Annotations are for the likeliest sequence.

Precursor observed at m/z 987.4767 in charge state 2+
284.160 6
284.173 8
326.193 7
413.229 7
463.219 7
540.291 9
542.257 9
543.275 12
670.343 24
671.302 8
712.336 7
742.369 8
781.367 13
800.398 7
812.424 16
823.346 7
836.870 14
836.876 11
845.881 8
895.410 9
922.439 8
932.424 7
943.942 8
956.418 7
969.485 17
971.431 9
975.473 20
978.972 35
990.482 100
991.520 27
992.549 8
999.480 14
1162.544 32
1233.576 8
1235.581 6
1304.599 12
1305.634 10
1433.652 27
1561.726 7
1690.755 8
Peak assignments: 284.173 y2, 542.257 y4, 671.302 y5, 999.480 y8, 1162.544 y9, 1233.576 y10, 1304.599 y11, 1433.652 y12, 781.367 y13++, 845.881 y14++, 895.410 y15++, 670.343 b6, 812.424 b8, 975.473 b9, 1561.726 b14, 1690.755 b15, 836.876 y14-H2O++, 978.972 p-NH3++
Candidate: ALVEQEAAYNTLEEEHK, 0.99
Modified residues: none; Formula: C85H132N22O32; Precursor mass error: +0.5 ppm

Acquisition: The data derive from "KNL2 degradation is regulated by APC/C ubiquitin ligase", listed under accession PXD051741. Organism of origin: Arabidopsis thaliana. The sample: extract: IgG bead affinity purification, in-gel tryptic digest. Proteins were digested with trypsin. Analysis was carried out on maXis.